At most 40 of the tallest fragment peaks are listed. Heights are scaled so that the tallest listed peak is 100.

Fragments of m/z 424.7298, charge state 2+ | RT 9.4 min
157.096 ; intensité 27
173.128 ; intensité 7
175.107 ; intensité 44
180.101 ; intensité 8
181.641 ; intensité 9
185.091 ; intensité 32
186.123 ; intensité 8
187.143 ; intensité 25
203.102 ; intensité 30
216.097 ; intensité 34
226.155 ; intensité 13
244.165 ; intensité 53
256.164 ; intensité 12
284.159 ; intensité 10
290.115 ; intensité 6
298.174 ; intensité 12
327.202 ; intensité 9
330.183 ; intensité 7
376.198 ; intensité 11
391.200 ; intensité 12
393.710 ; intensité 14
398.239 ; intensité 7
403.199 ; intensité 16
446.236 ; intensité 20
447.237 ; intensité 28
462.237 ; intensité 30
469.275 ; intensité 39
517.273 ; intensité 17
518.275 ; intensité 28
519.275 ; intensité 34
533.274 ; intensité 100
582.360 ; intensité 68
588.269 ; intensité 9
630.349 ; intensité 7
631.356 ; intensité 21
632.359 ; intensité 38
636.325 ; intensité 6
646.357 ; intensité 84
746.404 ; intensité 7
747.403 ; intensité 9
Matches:
1. TTLAAM(ox)PK (99%)
Mods: oxidation on M6 | Chemical formula: C36H65N9O12S | Theoretical neutral mass: 847.4473 Da | Share of listed intensity explained: 61% | Bond coverage: 6 of 7 | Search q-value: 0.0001 | Neutral mass: 847.445 Da
Peak annotations:
244.17,y2 +PK
391.20,y3 +M(ox)
462.24,y4 +A
533.27,y5 +A
646.36,y6 +L
747.40,y7 +T
203.10,b2 +TT
226.16,y2-H2O
327.20,y3-CH4SO
398.24,y4-CH4SO
469.28,y5-CH4SO
582.36,y6-CH4SO
185.09,b2-H2O
298.17,b3-H2O
175.11,a2
256.16,internal LAA
290.12,internal AAM(ox)
403.20,internal LAAM(ox)

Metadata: The sample analysed here came from Saccharomyces cerevisiae. Sample details: strain: BY4741; material: isolated vacuoles; genotype: vps35 deletion; time: stationary phase. The digestion used trypsin. Run on Orbitrap Eclipse, fragmented with HCD.